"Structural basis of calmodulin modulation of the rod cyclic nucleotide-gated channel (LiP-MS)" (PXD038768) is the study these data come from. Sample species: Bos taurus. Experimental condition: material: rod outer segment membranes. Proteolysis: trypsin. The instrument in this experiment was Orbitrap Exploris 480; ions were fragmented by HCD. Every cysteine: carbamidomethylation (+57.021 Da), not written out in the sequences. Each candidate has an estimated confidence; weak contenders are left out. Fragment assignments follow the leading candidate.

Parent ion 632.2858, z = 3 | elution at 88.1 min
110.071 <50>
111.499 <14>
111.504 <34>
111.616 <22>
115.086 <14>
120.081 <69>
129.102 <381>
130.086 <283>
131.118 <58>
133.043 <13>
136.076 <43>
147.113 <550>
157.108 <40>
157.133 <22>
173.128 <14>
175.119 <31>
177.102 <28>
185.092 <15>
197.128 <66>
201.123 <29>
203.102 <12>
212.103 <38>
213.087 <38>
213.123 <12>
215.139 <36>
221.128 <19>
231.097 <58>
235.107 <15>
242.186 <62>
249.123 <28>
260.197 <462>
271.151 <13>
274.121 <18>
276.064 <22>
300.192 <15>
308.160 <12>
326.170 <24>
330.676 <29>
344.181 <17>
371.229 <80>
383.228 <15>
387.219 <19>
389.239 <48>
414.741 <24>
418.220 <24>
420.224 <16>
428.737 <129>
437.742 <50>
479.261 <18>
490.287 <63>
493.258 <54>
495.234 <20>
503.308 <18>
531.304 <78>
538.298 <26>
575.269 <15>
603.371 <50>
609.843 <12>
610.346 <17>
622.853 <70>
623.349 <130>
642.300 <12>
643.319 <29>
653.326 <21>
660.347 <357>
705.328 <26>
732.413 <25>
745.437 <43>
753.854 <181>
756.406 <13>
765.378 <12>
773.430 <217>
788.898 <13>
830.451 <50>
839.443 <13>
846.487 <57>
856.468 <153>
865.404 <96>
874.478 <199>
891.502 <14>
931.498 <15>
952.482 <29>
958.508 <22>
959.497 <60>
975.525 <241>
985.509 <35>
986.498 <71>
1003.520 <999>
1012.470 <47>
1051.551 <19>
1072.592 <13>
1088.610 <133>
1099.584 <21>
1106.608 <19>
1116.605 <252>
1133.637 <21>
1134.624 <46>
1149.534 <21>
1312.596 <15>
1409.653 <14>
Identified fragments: 175.119 y1+ +R, 538.298 y4+ +LSY, 653.326 y5+ +D, 865.404 y7+ +PD, 1012.470 y8+ +F, 1149.534 y9+ +H, 575.269 y9++, 1312.596 y10+ +Y, 1409.653 y11+ +P, 705.328 y11++, 753.854 y12++ +P, 274.121 b2+ +LC, 157.108 y1-H2O+, 110.071 immonium H, 120.081 immonium F, 133.043 immonium C(cam), 136.076 immonium Y
Top hit: LCDPPYHFPDDLSYR (90%)
Modified residues: only the fixed ones; Molecular formula: C86H119N21O26S; Intensity explained: 10%; Cleavages seen: 10 of 14; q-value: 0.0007; Protein: Contactin-1 (CNTN1, Q28106); Species: Bos taurus; Stretches of unproven order: L1-C2, P9-D10, L12-Y14